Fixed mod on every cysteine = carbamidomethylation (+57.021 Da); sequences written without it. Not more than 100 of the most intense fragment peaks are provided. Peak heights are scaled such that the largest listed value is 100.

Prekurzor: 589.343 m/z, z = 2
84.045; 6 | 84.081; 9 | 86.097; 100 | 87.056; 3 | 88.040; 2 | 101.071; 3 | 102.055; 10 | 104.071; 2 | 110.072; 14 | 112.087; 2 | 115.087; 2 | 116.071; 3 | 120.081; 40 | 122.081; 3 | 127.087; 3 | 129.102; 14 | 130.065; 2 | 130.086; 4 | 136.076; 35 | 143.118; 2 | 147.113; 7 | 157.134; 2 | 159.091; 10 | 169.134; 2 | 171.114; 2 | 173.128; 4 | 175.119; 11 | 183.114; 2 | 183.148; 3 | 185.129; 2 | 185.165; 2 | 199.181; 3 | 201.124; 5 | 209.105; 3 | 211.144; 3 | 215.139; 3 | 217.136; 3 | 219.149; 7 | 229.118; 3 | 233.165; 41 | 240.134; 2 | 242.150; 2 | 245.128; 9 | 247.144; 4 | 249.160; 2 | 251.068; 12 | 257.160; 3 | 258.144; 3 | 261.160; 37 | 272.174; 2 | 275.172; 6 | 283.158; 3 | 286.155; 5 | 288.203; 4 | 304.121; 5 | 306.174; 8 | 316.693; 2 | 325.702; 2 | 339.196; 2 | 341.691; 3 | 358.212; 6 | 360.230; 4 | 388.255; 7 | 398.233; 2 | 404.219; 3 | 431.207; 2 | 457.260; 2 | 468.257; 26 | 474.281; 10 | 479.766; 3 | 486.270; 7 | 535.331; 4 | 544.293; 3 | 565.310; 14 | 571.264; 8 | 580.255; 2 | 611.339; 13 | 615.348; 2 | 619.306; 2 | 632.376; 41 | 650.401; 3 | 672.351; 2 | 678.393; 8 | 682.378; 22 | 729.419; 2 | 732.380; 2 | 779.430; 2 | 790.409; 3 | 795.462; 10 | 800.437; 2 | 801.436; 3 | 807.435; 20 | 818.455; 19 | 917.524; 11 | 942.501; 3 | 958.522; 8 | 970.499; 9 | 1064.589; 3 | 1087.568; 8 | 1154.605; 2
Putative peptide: IFVWPFIQK 99%
Explained intensity: 53%
Cleavages seen: 7 of 8
Observed mass: 1176.671 Da
Identified fragments:
- y1, 147.113
- y2, 275.172
- y3, 388.255
- y5, 632.376
- y5++, 316.693
- y6, 818.455
- y7, 917.524
- y8, 1064.589
- b2, 261.160
- b3, 360.230
- y1-H2O, 129.102
- y1-NH3, 130.086
- y2-H2O, 257.160
- y2-NH3, 258.144
- y5-NH3, 615.348
- y6-NH3, 801.436
- a2, 233.165
- int PF-CO, 217.136
- int FV-CO, 219.149
- int IQ, 242.150
- int PF, 245.128
- int FV, 247.144
- int VW, 286.155
- int PFI, 358.212
- int WPF, 431.207
- int PFIQ, 486.270
- int WPFI, 544.293
- Imm-Q-NH3, 84.045
- Imm-K-NH3, 84.081
- Imm-L/I, 86.097
- Imm-Q, 101.071
- Imm-F, 120.081
- Imm-W, 159.091

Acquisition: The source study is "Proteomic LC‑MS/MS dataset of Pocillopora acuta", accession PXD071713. Biological source: Pocillopora acuta. Recorded for this sample: material: whole larvae (pool of 10); time: stage 4 settler. The digesting enzyme was trypsin. The instrument was Q Exactive HF, and the fragmentation method was HCD.